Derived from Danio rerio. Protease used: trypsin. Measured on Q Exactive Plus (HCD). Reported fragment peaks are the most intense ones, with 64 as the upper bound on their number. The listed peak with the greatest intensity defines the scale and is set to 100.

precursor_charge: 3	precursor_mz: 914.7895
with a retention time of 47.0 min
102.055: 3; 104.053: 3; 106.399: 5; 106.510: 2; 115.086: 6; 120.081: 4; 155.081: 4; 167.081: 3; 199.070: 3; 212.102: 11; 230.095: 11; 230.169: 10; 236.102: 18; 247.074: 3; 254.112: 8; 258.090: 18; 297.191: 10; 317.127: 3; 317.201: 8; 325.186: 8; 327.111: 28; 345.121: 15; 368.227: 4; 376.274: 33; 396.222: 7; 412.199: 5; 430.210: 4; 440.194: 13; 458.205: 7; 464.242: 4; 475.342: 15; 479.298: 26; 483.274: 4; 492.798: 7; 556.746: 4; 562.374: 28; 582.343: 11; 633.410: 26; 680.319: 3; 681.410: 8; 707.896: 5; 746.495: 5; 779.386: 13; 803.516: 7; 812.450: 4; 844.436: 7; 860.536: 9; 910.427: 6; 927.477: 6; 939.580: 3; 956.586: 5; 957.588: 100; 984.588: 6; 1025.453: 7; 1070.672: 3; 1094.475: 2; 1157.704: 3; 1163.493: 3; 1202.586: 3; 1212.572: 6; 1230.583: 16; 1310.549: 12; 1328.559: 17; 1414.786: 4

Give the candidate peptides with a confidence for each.
(tmt)-SPS(ph)VVMDSSEPC(cam)SLPGGLASVK(tmt) [strong, 90%] or (tmt)-S(ph)PSVVMDSSEPC(cam)SLPGGLASVK(tmt) [very weak, 5%]

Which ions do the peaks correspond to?
E immonium = 102.055, M immonium = 104.053, int PG = 155.081, int PGG = 212.102, int PC(cam)-CO = 230.095, cleaved tag = 230.169, int MD = 247.074, int PC(cam) = 258.090, b1 = 317.201, int LPGG = 325.186, int PC(cam)S-H2O = 327.111, int PC(cam)S = 345.121, y1 = 376.274, int PGGLA = 396.222, int PC(cam)SL = 458.205, y2 = 475.342, y8++ = 479.298, b3-H3PO4 = 483.274, y3 = 562.374, b4-H3PO4 = 582.343, y4 = 633.410, b4 = 680.319, b5-H3PO4 = 681.410, y12++ = 707.896, y5 = 746.495, b5 = 779.386, y6 = 803.516, b6-H3PO4 = 812.450, y7 = 860.536, b6 = 910.427, b7-H3PO4 = 927.477, y8-H2O = 939.580, y8 = 957.588, b7 = 1025.453, y9 = 1070.672, b8-H2O = 1094.475, y10 = 1157.704, b10-H3PO4 = 1230.583, b10-H2O = 1310.549, b10 = 1328.559, y12 = 1414.786

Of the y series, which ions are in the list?
y1, y2, y3, y4, y5, y6, y7, y8, y9, y10 and y12.

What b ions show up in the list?
b1, b4, b5, b6, b7 and b10.

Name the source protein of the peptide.
Xin actin-binding repeat-containing 2a (xirp2a, F8W4U4), residues 128 to 149.